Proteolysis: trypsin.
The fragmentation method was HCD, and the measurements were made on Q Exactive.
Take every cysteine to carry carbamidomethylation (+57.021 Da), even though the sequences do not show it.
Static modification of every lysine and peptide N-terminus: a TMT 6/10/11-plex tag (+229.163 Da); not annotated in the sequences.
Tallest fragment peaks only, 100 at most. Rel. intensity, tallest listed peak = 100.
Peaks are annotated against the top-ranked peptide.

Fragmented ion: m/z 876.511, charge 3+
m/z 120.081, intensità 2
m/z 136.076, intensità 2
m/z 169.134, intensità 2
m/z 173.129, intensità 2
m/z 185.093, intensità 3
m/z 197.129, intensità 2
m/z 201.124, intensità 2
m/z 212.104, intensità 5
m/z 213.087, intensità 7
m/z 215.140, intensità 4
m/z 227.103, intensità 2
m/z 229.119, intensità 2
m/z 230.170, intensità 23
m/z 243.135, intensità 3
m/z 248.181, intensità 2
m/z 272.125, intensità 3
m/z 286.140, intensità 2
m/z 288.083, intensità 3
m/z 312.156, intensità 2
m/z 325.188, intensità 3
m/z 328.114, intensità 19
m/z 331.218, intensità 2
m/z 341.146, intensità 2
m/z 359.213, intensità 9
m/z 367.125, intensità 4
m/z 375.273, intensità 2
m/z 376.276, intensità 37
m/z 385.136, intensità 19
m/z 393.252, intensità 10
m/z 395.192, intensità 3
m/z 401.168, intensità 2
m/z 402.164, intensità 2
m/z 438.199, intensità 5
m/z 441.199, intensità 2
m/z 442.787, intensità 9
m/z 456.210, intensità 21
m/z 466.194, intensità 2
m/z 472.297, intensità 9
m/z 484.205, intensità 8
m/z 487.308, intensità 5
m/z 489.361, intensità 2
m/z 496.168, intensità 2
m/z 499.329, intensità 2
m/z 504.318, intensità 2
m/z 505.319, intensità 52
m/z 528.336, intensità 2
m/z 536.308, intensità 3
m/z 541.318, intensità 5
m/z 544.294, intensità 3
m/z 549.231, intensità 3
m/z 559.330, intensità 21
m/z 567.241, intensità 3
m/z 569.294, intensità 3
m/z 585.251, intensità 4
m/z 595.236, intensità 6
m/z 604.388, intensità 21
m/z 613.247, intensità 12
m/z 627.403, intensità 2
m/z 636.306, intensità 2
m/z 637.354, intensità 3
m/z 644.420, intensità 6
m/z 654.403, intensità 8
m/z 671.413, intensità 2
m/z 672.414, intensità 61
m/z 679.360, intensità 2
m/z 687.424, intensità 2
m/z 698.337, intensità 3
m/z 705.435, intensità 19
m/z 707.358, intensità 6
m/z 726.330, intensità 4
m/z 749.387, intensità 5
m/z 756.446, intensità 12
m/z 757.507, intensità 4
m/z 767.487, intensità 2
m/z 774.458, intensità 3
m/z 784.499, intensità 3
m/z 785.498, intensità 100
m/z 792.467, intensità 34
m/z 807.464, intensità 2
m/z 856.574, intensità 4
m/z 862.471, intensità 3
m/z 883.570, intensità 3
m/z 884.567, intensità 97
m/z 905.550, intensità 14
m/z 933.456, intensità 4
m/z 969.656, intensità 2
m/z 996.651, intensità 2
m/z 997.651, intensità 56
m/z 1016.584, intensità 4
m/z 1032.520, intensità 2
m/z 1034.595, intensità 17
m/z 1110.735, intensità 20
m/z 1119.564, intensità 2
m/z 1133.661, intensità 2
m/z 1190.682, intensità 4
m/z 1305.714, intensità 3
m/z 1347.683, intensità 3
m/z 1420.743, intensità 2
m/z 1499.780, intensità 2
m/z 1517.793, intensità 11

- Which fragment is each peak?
  173.129,int. LS-CO
185.093,int. PD-CO
201.124,int. LS
213.087,int. PD
215.140,int. EL-CO
229.119,int. VE
230.170,intact tag
243.135,int. EL
272.125,int. DGV
286.140,int. GVE
288.083,int. DDG
328.114,int. PDD
331.218,a1
359.213,b1
376.276,y1
385.136,int. PDDG
401.168,int. DGVE
441.199,int. LPDD
472.297,b2
484.205,int. PDDGV
487.308,y2-H2O
505.319,y2
541.318,b3-H2O
559.330,b3
604.388,y3
613.247,int. PDDGVE
644.420,a4
654.403,b4-H2O
672.414,b4
687.424,y4-H2O
705.435,y4
757.507,a5
767.487,b5-H2O
774.458,y5-H2O
785.498,b5
792.467,y5
856.574,a6
884.567,b6
905.550,y6
969.656,a7
997.651,b7
1016.584,y7-H2O
1034.595,y7
1110.735,b8
1133.661,y8
1190.682,y9
1305.714,y10
1420.743,y11
1499.780,y12-H2O
1517.793,y12

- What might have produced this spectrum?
  ELSLLVLLPDDGVELSTVEK
Assignment confidence: 0.99

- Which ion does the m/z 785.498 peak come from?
  What appears at m/z 785.498 is b5, namely the first 5 residues (ELSLL), charge 1+.

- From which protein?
  Serpin B9 (SERPINB9, P50453), residues 225 to 244.

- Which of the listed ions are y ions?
  y1, y2, y3, y4, y5, y6, y7, y8, y9, y10, y11 and y12.